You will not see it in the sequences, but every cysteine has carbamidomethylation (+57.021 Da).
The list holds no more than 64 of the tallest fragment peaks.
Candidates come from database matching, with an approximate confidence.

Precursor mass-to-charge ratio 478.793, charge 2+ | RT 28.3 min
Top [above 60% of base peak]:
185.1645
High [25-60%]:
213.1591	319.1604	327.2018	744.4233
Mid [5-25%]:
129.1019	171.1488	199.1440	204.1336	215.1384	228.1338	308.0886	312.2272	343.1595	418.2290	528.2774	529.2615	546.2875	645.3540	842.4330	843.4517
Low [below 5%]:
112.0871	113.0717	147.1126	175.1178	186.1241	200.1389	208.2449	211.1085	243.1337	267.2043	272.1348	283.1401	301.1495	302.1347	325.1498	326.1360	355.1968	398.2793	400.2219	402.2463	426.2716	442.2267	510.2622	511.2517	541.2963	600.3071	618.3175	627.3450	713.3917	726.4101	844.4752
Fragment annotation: y1 +K 147.1126, y2 +G 204.1336, y3 +N[+0.9840] 319.1604, y4 +V 418.2290, y5 +Q 546.2875, y6 +V 645.3540, y7 +V 744.4233, b2 +LV 213.1591, b3 +V 312.2272, y1-H2O 129.1019, y2-H2O 186.1241, y3-H2O 301.1495, y3-NH3 302.1347, y5-NH3 529.2615, a2 185.1645, VV-CO internal 171.1488, VV internal 199.1440, VQ-CO internal 200.1389, VQ internal 228.1338, VVQ internal 327.2018, QVN[+0.9840] internal 343.1595, VVVQ internal 426.2716, VQVN[+0.9840] internal 442.2267
Candidates: {"LVVVQVN[+0.9840]GK": "99%"}
Calculated monoisotopic mass: 955.5702 Da
Explained intensity: 80%
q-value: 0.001
Measured neutral mass: 955.571 Da
Order not shown by the fragments: L1-V2

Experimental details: Protease: trypsin. Data were collected with HCD fragmentation on Q Exactive.